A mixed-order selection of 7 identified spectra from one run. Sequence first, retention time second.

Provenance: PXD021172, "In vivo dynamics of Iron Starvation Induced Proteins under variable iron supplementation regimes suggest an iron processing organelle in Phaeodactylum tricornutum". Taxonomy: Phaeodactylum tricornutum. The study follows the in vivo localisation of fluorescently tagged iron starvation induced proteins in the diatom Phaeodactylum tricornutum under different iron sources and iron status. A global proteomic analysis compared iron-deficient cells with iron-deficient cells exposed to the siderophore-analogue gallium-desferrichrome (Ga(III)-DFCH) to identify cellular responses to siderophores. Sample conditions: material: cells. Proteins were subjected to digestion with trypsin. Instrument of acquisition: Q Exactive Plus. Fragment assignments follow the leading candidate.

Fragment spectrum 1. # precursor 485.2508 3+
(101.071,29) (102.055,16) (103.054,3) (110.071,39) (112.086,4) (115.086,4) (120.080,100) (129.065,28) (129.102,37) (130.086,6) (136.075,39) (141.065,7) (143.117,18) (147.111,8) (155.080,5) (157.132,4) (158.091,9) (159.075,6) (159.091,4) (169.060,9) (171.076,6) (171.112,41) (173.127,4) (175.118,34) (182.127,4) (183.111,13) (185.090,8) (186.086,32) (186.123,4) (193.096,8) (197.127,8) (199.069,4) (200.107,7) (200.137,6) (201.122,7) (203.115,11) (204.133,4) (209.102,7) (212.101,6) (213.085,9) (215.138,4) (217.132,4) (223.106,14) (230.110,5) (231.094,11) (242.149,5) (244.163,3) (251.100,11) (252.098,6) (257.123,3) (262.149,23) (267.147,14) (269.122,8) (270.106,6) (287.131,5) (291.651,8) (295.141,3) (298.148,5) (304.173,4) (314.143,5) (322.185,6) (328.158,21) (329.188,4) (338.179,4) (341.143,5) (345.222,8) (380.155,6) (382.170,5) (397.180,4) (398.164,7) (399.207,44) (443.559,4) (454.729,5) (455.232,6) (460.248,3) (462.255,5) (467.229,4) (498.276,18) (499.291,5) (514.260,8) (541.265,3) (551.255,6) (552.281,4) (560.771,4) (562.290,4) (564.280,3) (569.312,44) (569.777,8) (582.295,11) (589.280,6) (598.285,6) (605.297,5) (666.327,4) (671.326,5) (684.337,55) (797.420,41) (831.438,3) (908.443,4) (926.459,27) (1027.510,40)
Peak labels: y1+ +R at 175.118 | y2+ +S at 262.149 | y3+ +H at 399.207 | y3++ at 200.107 | y4+ +V at 498.276 | y5+ +A at 569.312 | y6+ +D at 684.337 | y7+ +L at 797.420 | y8+ +E at 926.459 | y9+ +T at 1027.510 | y9++ at 514.260 | b2+ +IG at 171.112 | b3+ +A at 242.149 | y1-NH3+ at 158.091 | y5-NH3+ at 552.281 | y6-H2O+ at 666.327 | y8-H2O++ at 454.729 | y10-NH3++ at 569.777 | y11-NH3++ at 598.285 | a2+ at 143.117 | internal-GA at 129.065 | internal-GQ at 186.086 | internal-QT-H2O at 212.101 | internal-TE-H2O at 213.085 | internal-QT at 230.110 | internal-TE at 231.094 | internal-AGQ at 257.123 | internal-GQT-H2O at 269.122 | internal-GQT at 287.131 | internal-GAGQ at 314.143 | imm. Q at 101.071 | imm. E at 102.055 | imm. H at 110.071 | imm. R-NH3 at 112.086 | y8-H2O++ iso1 at 455.232
Top candidate: IGAGQTELDAVHSR
Match confidence: 99%
RT (min): 23.8

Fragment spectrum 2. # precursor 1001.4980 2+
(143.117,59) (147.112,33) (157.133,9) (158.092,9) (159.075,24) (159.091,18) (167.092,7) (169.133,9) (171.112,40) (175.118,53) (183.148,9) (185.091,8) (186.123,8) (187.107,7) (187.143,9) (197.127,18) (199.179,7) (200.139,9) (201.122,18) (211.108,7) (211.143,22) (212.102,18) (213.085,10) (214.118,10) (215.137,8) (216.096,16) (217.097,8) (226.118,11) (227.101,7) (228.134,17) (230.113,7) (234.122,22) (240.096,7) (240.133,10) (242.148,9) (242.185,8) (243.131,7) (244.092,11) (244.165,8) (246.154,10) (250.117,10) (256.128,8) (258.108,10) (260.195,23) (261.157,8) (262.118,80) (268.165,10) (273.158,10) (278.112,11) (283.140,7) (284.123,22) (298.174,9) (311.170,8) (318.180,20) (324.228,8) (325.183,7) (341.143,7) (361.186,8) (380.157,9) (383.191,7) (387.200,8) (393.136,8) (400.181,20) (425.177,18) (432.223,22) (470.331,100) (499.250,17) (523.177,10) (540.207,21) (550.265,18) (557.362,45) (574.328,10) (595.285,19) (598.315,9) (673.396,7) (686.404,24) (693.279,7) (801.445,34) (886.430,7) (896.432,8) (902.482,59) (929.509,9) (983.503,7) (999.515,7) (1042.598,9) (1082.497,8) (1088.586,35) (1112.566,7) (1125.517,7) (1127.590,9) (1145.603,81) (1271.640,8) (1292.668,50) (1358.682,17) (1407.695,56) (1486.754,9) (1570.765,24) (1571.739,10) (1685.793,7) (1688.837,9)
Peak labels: y1+ +K at 147.112 | y2+ +I at 260.195 | y4+ +PI at 470.331 | y5+ +S at 557.362 | y6+ +E at 686.404 | y8+ +TD at 902.482 | y10+ +SV at 1088.586 | y11+ +G at 1145.603 | y12+ +F at 1292.668 | y13+ +D at 1407.695 | y14+ +Y at 1570.765 | b2+ +AV at 171.112 | b3+ +F at 318.180 | b4+ +N at 432.223 | b5+ +Y at 595.285 | y2-H2O+ at 242.185 | y11-H2O+ at 1127.590 | b6-NH3+ at 693.279 | b10-H2O+ at 1082.497 | a2+ at 143.117 | internal-PI-CO at 183.148 | internal-SP at 185.091 | internal-SV at 187.107 | internal-VT at 201.122 | internal-PI at 211.143 | internal-FN-CO at 234.122 | internal-NY-CO at 250.117 | internal-FN at 262.118 | internal-NY at 278.112 | internal-SPI at 298.174 | internal-PII at 324.228 | internal-VFN at 361.186 | internal-NYD at 393.136 | internal-FNY at 425.177 | internal-FNYD at 540.207
Top candidate: AVFNYDFGSVTDESPIIK
Match confidence: 99%
RT (min): 67.1

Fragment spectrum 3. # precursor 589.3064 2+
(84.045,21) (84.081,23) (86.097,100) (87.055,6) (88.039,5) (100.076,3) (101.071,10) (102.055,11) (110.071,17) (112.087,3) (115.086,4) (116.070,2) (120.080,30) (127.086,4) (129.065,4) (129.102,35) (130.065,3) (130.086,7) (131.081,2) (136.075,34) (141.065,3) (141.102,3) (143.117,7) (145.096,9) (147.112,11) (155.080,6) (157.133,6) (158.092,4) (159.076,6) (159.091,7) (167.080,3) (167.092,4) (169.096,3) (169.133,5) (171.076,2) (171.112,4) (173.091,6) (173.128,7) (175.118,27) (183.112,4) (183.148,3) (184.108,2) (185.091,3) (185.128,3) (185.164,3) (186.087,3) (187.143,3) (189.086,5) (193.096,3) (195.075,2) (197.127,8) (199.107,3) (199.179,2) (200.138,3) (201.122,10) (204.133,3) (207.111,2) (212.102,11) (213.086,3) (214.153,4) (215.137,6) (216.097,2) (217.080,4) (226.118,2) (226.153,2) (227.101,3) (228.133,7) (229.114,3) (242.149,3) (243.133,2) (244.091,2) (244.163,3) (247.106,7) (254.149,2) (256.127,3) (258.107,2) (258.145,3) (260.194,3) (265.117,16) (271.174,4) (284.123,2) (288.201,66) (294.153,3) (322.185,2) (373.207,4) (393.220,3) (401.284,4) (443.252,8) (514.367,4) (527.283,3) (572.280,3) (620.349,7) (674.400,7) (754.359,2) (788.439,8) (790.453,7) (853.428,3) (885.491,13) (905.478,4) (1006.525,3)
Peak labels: y1+ +R at 175.118 | y2+ +L at 288.201 | y3+ +I at 401.284 | y4+ +L at 514.367 | y5+ +C(+57.02) at 674.400 | y6+ +N at 788.439 | y7+ +P at 885.491 | y7++ at 443.252 | y1-NH3+ at 158.092 | y2-NH3+ at 271.174 | a1+ at 102.055 | a2+ at 265.117 | imm. E-H2O at 84.045 | imm. L/I at 86.097 | imm. N at 87.055 | imm. R-NH3 at 112.087 | imm. Y at 136.075
Top candidate: EYPNC(+57.02)LILR
Match confidence: 99%
RT (min): 46.2

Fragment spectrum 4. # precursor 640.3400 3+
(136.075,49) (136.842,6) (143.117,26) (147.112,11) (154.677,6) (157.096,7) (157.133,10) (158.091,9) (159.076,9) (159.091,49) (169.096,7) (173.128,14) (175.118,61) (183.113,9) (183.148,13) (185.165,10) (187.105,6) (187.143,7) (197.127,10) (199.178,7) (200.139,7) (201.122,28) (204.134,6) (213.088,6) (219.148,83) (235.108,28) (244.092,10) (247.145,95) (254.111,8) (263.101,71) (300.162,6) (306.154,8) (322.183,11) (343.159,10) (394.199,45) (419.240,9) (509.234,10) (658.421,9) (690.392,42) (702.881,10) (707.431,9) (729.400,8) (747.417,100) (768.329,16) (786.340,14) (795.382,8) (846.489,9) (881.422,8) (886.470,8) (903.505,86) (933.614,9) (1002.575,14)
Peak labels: y1+ +R at 175.118 | y2+ +M at 306.154 | y3+ +L at 419.240 | y6+ +GTI at 690.392 | y7+ +G at 747.417 | y8+ +V at 846.489 | y9+ +G at 903.505 | y10+ +V at 1002.575 | b2+ +QD at 244.092 | b3+ +V at 343.159 | y1-NH3+ at 158.091 | y7-H2O+ at 729.400 | y9-NH3+ at 886.470 | b7-H2O+ at 786.340 | imm. W at 159.091
Top candidate: QDVWTSSIVGVGGTILMR
Match confidence: 99%
RT (min): 76.2

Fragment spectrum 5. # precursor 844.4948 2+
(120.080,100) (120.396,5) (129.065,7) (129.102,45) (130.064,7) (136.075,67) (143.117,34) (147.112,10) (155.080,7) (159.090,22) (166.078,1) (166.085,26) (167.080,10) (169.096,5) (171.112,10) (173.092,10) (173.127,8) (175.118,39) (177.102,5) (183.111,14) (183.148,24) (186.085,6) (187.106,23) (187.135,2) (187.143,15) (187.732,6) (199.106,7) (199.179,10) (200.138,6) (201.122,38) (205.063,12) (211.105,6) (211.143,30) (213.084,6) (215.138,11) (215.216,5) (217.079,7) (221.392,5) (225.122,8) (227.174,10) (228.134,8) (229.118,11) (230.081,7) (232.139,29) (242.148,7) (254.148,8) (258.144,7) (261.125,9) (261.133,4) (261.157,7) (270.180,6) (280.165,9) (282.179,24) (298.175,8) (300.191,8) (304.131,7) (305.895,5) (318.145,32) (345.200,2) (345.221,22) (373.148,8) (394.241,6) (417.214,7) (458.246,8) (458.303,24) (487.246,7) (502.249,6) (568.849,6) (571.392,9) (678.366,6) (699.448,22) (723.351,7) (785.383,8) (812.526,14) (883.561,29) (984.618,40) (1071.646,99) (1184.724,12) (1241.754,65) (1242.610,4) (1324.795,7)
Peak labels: y1+ +R at 175.118 | y2+ +G at 232.139 | y3+ +L at 345.221 | y4+ +L at 458.303 | y5+ +I at 571.392 | y6+ +Q at 699.448 | y7+ +L at 812.526 | y8+ +A at 883.561 | y9+ +T at 984.618 | y10+ +S at 1071.646 | y11+ +L at 1184.724 | y12+ +G at 1241.754 | b2+ +IS at 201.122 | b3+ +V at 300.191 | y13-CH4SO+ at 1324.795 | b2-H2O+ at 183.111 | b3-H2O+ at 282.179 | a2+ at 173.127 | internal-GLS at 258.144 | internal-VM(+15.99)G at 304.131 | internal-M(+15.99)GL at 318.145 | internal-VM(+15.99)GL at 417.214
Top candidate: ISVM(+15.99)GLSTALQILLGR
Match confidence: 99%
RT (min): 90.6

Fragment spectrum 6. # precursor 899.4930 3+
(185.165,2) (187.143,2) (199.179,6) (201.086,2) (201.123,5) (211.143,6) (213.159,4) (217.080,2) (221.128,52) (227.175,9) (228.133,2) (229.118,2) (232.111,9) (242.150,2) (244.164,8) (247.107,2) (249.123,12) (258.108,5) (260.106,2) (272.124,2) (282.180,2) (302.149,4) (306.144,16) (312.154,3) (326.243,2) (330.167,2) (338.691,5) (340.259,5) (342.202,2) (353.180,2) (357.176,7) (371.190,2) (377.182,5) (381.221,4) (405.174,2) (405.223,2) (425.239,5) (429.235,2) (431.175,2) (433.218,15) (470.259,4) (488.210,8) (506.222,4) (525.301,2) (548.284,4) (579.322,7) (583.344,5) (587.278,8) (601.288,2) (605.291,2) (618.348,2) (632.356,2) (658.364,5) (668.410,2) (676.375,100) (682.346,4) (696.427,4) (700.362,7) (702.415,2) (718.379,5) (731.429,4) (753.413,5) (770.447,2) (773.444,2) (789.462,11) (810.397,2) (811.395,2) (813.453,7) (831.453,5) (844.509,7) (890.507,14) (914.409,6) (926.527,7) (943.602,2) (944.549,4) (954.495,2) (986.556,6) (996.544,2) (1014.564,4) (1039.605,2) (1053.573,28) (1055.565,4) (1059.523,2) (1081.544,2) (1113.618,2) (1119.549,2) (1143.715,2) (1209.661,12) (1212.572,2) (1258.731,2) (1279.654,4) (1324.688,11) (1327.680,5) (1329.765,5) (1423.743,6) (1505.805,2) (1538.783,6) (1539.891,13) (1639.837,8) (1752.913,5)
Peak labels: y2+ +PK at 244.164 | y3+ +H at 381.221 | y5+ +PT at 579.322 | y6+ +P at 676.375 | y6++ at 338.691 | y7+ +L at 789.462 | y8+ +T at 890.507 | y9+ +Y at 1053.573 | y11+ +GV at 1209.661 | y12+ +D at 1324.688 | y13+ +V at 1423.743 | y14+ +D at 1538.783 | y15+ +T at 1639.837 | y16+ +L at 1752.913 | b2+ +TF at 249.123 | b3+ +G at 306.144 | b4+ +A at 377.182 | b5+ +E at 506.222 | b6+ +V at 605.291 | b7+ +L at 718.379 | b8+ +L at 831.453 | b9+ +L at 944.549 | y6-H2O+ at 658.364 | b5-H2O+ at 488.210 | b6-H2O+ at 587.278 | b7-H2O+ at 700.362 | b8-H2O+ at 813.453 | b9-H2O+ at 926.527 | b10-H2O+ at 1039.605 | a2+ at 221.128 | internal-VL-CO at 185.165 | internal-LL-CO at 199.179 | internal-AE at 201.086 | internal-EV-CO at 201.123 | internal-LP at 211.143 | internal-VL at 213.159 | internal-TD at 217.080 | internal-LL at 227.175 | internal-EV at 229.118 | internal-GAE at 258.108 | internal-VDG at 272.124 | internal-LTD-H2O at 312.154 | internal-VLL at 326.243 | internal-LTD at 330.167 | internal-LLL at 340.259 | internal-EVL at 342.202 | internal-GAEV at 357.176 | internal-VDGV at 371.190 | internal-FGAE at 405.174 | internal-LTDV at 429.235 | internal-TDVD at 431.175 | internal-PPTH at 433.218
Top candidate: TFGAEVLLLLTDVDGVYTLPPTHPK
Match confidence: 99%
RT (min): 89.8

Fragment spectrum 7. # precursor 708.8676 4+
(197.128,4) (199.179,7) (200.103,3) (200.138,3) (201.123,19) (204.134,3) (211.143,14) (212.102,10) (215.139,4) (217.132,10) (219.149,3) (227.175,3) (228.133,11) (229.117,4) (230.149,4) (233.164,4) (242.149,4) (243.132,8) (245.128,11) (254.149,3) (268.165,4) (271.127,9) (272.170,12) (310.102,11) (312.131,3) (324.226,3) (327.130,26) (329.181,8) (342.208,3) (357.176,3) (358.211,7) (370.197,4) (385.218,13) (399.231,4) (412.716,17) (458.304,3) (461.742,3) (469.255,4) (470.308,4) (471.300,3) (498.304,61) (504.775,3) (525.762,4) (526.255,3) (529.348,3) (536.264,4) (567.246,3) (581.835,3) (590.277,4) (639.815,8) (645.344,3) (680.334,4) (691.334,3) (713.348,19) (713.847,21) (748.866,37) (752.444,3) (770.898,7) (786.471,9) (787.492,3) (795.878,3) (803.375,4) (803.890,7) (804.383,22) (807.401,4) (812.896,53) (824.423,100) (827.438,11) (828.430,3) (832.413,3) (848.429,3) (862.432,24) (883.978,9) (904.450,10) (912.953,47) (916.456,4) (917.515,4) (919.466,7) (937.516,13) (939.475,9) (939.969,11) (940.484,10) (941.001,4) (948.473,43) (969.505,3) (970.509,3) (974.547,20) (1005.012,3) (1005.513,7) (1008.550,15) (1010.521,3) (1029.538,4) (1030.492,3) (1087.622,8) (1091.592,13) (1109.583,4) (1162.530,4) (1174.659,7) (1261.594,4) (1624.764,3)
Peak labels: y2+ +PR at 272.170 | y8++ at 525.762 | y9++ +E at 590.277 | y10++ +V at 639.815 | y11++ +F at 713.348 | y12++ +A at 748.866 | y13+ +Q at 1624.764 | y13++ at 812.896 | y14++ +V at 862.432 | y15++ +T at 912.953 | y16++ +A at 948.473 | y17++ +L at 1005.012 | b3+ +RVE at 385.218 | b4+ +L at 498.304 | b7+ +PND at 824.423 | b7++ at 412.716 | b8+ +L at 937.516 | b8++ at 469.255 | b9+ +A at 1008.550 | b9++ at 504.775 | b10+ +T at 1109.583 | b15++ at 827.438 | y5-NH3+ at 645.344 | y7-NH3+ at 904.450 | y9-NH3+ at 1162.530 | y10-NH3+ at 1261.594 | y13-H2O++ at 803.890 | y13-NH3++ at 804.383 | y16-H2O++ at 939.475 | y16-NH3++ at 939.969 | b7-NH3+ at 807.401 | b10-H2O+ at 1091.592 | a4+ at 470.308 | internal-QA at 200.103 | internal-VQ-CO at 200.138 | internal-TV at 201.123 | internal-LP at 211.143 | internal-PN at 212.102 | internal-EL-CO at 215.139 | internal-VQ at 228.133 | internal-VE at 229.117 | internal-EL at 243.132 | internal-PND at 327.130 | internal-TVQ at 329.181 | y11++ iso1 at 713.847
Top candidate: RVELPNDLATVQAFVEEC(+57.02)VFSRPR
Match confidence: 99%
RT (min): 76.3